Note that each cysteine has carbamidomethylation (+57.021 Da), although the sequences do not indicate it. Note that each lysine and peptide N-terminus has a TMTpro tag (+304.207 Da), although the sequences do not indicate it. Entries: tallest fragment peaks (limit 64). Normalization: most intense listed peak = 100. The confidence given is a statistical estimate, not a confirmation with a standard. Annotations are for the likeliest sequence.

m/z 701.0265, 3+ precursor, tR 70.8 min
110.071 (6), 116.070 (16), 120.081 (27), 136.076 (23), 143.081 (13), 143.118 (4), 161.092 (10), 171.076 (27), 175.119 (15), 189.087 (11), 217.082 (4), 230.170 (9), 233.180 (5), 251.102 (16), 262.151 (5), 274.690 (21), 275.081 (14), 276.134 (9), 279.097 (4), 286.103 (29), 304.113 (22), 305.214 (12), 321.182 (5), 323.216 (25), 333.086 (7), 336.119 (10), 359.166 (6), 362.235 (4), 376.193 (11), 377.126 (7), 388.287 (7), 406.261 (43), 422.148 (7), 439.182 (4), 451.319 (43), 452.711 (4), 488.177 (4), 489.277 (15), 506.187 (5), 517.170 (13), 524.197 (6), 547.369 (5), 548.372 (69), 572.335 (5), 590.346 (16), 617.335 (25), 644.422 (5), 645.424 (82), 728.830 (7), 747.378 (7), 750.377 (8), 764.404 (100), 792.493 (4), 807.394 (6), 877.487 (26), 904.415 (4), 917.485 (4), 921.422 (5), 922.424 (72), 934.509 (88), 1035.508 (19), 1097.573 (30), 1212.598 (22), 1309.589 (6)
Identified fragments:
120.081: imm. F
274.690: y(2)²⁺
275.081: internal CN
305.214: tag ion
323.216: y(3)²⁺
333.086: internal CGD
406.261: b(1)
422.148: internal CNF
451.319: y(1)
517.170: internal PSCGD
548.372: y(2)
572.335: b(3)-H2O
590.346: b(3)
645.424: y(3)
750.377: b(4)
792.493: y(4)
807.394: b(5)
904.415: b(6)-H2O
922.424: b(6)
1035.508: b(7)
1309.589: b(9)
Putative peptide: TPSCGDICNFPPK (secure, 99%)
Chemical formula: C79[13C]14H147N19[15N]4O27S2
Precursor mass error: -2.5 ppm
Cleavages seen: 10 of 12
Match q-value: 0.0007
From protein: C4b-binding protein alpha chain (C4BPA, P04003)
Organism: Homo sapiens
Order not shown by the fragments: P2-S3, C8-N9

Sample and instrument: Taxonomy: Homo sapiens. The protease used was trypsin. Measured on Orbitrap Exploris 480 (HCD).